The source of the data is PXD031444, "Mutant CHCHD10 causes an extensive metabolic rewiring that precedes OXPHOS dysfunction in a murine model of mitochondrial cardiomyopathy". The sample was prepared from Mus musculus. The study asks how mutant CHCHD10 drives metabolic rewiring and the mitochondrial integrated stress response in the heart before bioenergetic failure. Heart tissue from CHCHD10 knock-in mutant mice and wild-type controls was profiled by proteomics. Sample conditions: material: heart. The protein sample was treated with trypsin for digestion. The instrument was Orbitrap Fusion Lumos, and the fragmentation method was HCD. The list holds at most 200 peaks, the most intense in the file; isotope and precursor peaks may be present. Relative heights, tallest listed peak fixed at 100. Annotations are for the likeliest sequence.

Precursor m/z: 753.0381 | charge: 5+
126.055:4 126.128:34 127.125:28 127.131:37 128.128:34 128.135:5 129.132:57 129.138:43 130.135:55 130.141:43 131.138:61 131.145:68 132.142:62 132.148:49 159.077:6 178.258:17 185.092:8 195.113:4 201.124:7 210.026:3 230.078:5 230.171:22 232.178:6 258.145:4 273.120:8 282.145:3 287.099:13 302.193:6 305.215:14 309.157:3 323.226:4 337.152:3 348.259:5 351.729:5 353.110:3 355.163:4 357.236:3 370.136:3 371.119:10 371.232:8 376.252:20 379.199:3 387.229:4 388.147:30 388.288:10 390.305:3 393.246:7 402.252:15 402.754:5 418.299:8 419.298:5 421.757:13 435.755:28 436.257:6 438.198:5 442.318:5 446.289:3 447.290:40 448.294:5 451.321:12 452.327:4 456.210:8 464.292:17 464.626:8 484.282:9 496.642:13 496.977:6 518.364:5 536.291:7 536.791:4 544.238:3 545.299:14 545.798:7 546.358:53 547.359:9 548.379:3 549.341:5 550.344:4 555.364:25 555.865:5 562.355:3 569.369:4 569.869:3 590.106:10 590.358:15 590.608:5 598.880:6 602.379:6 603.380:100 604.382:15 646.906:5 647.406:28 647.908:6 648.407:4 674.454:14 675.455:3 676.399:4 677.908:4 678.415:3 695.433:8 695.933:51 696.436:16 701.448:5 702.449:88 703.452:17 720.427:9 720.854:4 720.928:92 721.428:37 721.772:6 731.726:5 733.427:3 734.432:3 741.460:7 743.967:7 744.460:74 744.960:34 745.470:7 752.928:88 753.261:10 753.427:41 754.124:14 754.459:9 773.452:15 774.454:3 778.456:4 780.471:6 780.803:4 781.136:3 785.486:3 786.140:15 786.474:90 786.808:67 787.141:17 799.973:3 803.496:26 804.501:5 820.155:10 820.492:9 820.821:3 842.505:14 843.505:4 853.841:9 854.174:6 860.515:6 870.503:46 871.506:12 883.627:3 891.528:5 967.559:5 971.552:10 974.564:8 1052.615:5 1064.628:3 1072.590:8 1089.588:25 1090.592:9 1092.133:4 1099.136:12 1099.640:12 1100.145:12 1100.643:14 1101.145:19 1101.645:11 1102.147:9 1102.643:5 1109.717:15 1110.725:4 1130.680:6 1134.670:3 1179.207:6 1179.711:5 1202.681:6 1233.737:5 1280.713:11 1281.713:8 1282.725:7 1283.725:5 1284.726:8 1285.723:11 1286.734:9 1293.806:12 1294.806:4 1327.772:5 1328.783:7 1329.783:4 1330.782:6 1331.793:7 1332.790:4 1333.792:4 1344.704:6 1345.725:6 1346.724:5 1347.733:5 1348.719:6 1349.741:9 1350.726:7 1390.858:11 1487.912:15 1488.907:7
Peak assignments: 451.321 = y1 +K(tmtpro); 883.627 = y2 +K(tmtpro); 442.318 = y2++; 1109.717 = y4 +PE; 555.364 = y4++; 598.880 = y5++ +S; 1293.806 = y6 +P; 647.406 = y6++; 1390.858 = y7 +P; 695.933 = y7++; 464.292 = y7+++; 1487.912 = y8 +P; 744.460 = y8++; 496.642 = y8+++; 721.772 = y11+++ +NK(tmtpro)E; 1130.680 = y12++ +P; 1179.207 = y13++ +P; 786.474 = y13+++; 820.155 = y14+++ +T; 853.841 = y15+++ +T; 891.528 = y16+++ +I; 376.252 = b1 +(tmtpro)-A; 447.290 = b2 +A; 546.358 = b3 +V; 603.380 = b4 +G; 702.449 = b5 +V; 803.496 = b6 +T; 860.515 = b7 +G; 974.564 = b8 +N; 1089.588 = b9 +D; 1202.681 = b10 +I; 799.973 = y9-H2O++; 785.486 = b6-H2O; 842.505 = b7-H2O; 348.259 = a1; 518.364 = a3; 674.454 = a5; 159.077 = internal-TG; 185.092 = internal-PS; 195.113 = internal-PP; 201.124 = internal-VT; 230.078 = internal-ND; 258.145 = internal-GVT; 273.120 = internal-TGN; 282.145 = internal-PPS; 287.099 = internal-GND; 309.157 = internal-PPN; 379.199 = internal-PPPS; 388.147 = internal-TGND; 562.355 = internal-K(tmtpro)E; 676.399 = internal-NK(tmtpro)E; 741.460 = internal-PPNK(tmtpro); 773.452 = internal-PNK(tmtpro)E; 870.503 = internal-PPNK(tmtpro)E; 967.559 = internal-PPNK(tmtpro)EP; 305.215 = whole tag; 126.128 = reporter; 127.125 = reporter; 127.131 = reporter; 128.128 = reporter; 128.135 = reporter; 129.132 = reporter; 129.138 = reporter; 130.135 = reporter; 130.141 = reporter; 131.138 = reporter; 131.145 = reporter; 132.142 = reporter; 132.148 = reporter; 448.294 = b2 isotope; 452.327 = y1 isotope; 464.626 = y7+++ isotope; 496.977 = y8+++ isotope; 547.359 = b3 isotope; 555.865 = y4++ isotope; 604.382 = b4 isotope; 647.908 = y6++ isotope; 648.407 = y6++ 2nd isotope; 675.455 = a5 isotope; 696.436 = y7++ isotope; 703.452 = b5 isotope; 744.960 = y8++ isotope; 774.454 = internal-PNK(tmtpro)E isotope; 786.808 = y13+++ isotope; 787.141 = y13+++ 2nd isotope; 804.501 = b6 isotope; 820.492 = y14+++ isotope; 820.821 = y14+++ 2nd isotope; 843.505 = b7-H2O isotope; 854.174 = y15+++ isotope; 871.506 = internal-PPNK(tmtpro)E isotope; 1090.592 = b9 isotope; 1110.725 = y4 isotope; 1179.711 = y13++ isotope; 1294.806 = y6 isotope; 1488.907 = y8 isotope
Proposed sequence: (tmtpro)-AAVGVTGNDITTPPNK(tmtpro)EPPPSPEK(tmtpro)K(tmtpro) [0.99]
Mods: a TMTpro tag on the N-terminus, a TMTpro tag on K16, a TMTpro tag on K24 and a TMTpro tag on K25 | Formula: C143[13C]28H282N34[15N]8O50 | Theoretical neutral mass: 3760.1517 Da | Precursor mass error: +0.6 ppm | Bond coverage: 21 of 24 | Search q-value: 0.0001 | Protein's organism: Mus musculus